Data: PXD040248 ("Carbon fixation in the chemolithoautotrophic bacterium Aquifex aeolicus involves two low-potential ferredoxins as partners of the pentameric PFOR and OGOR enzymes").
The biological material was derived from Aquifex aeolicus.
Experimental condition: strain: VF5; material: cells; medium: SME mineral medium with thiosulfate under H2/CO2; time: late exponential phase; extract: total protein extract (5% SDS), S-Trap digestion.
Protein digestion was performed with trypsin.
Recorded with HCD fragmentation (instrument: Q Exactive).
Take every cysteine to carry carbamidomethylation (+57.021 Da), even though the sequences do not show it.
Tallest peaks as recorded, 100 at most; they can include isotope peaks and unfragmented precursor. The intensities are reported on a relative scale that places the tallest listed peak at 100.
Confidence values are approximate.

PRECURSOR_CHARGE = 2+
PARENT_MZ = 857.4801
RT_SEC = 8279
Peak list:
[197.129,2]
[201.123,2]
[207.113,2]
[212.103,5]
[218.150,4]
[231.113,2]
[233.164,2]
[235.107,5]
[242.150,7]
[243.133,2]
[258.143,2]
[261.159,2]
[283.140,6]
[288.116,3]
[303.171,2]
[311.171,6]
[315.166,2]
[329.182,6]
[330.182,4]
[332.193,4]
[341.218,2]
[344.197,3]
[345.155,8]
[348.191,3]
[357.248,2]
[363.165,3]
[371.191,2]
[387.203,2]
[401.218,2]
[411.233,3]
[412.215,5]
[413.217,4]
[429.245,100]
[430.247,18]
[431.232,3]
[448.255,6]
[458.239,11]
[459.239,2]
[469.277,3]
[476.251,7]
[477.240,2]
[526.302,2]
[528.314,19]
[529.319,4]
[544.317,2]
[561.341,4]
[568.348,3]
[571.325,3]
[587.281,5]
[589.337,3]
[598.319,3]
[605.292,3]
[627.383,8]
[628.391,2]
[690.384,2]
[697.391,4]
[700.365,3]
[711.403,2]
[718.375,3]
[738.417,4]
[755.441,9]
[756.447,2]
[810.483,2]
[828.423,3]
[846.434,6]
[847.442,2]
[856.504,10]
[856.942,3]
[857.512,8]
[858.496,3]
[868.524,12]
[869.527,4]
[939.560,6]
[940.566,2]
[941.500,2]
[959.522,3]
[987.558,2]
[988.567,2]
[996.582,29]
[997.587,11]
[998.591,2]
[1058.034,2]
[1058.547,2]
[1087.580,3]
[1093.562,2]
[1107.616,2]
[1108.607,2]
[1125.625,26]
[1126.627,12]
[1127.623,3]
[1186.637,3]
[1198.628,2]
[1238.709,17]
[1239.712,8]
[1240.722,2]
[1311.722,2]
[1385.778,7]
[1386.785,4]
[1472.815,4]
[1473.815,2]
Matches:
1. AGLSFLEGALQVVPNAK, probability 99%
Chemical formula: C78H128N20O23
Monoisotopic mass: 1712.9461 Da
Mass error: -0.3 ppm
Bonds covered: 13 of 16
Protein match: Uracil phosphoribosyltransferase (upp, O67914)
Protein positions: 78-94
Measured neutral mass: 1712.946 Da
Order not fixed by the main ion series: A1-L3, A16-K17
What each peak is: 197.129 is VP internal; 201.123 is y2-NH3; 207.113 is SF-CO internal; 212.103 is PN internal; 218.150 is y2; 233.164 is FL-CO internal; 235.107 is SF internal; 242.150 is b3; 243.133 is LE internal; 258.143 is GLS internal; 261.159 is FL internal; 283.140 is PNA internal; 311.171 is b4-H2O; 315.166 is y3-NH3; 329.182 is b4; 330.182 is LSF-H2O internal; 332.193 is y3; 341.218 is LQV internal; 348.191 is LSF internal; 371.191 is LEGA internal; 411.233 is y4-H2O; 412.215 is y4-NH3; 429.245 is y4; 430.247 is y4 13C; 448.255 is a5; 458.239 is b5-H2O; 459.239 is b5-H2O 13C; 476.251 is b5; 528.314 is y5; 529.319 is y5 13C; 561.341 is a6; 571.325 is b6-H2O; 589.337 is b6; 627.383 is y6; 628.391 is y6 13C; 690.384 is a7; 700.365 is b7-H2O; 718.375 is b7; 738.417 is y7-NH3; 755.441 is y7; 756.447 is y7 13C; 828.423 is b9-H2O; 846.434 is b9; 847.442 is b9 13C; 868.524 is y8; 869.527 is y8 13C; 939.560 is y9; 940.566 is y9 13C; 941.500 is b10-H2O; 959.522 is b10; 996.582 is y10; 997.587 is y10 13C; 998.591 is y10 13C2; 1087.580 is b11; 1107.616 is y11-H2O; 1125.625 is y11; 1126.627 is y11 13C; 1127.623 is y11 13C2; 1186.637 is b12; 1238.709 is y12; 1239.712 is y12 13C; 1240.722 is y12 13C2; 1385.778 is y13; 1386.785 is y13 13C; 1472.815 is y14; 1473.815 is y14 13C